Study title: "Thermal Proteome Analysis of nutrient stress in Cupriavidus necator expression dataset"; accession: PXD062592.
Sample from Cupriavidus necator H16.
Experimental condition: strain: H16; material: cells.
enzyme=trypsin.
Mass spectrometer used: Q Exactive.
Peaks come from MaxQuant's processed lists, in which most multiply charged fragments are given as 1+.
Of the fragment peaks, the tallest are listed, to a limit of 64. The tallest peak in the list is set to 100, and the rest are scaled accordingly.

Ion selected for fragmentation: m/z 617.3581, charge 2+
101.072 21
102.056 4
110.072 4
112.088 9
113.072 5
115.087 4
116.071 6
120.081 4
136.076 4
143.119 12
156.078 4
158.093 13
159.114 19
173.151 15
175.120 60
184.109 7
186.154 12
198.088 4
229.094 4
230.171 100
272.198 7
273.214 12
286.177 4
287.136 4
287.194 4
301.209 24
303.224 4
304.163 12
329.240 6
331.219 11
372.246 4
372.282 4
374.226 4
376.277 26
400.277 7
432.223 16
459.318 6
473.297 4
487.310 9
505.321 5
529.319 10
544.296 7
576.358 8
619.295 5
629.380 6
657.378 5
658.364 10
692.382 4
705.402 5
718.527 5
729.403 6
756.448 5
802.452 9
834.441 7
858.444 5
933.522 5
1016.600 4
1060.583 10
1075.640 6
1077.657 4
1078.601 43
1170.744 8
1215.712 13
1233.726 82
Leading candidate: [TMT6plex]-AVQ[Deamidated]EAEK[TMT6plex] [99%]
PTMs: a TMT 6/10/11-plex tag on the N-terminus, deamidation on Q3 and a TMT 6/10/11-plex tag on K7
Chemical formula: C48[13C]8H94N10[15N]2O18
Intensity explained: 33%
Bonds covered: 6 of 6
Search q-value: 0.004
Source protein: Aminotransferase (tyrB1, Q0KCH9)
Position in protein: 50-56
Assignments: 102.056 = imm(E); 230.171 = cleaved tag; 273.214 = a1; 301.209 = b1; 372.282 = a2; 376.277 = y1; 400.277 = b2; 487.310 = y2-H2O; 505.321 = y2; 529.319 = b3; 576.358 = y3; 658.364 = b4; 705.402 = y4; 729.403 = b5; 834.441 = y5; 858.444 = b6; 933.522 = y6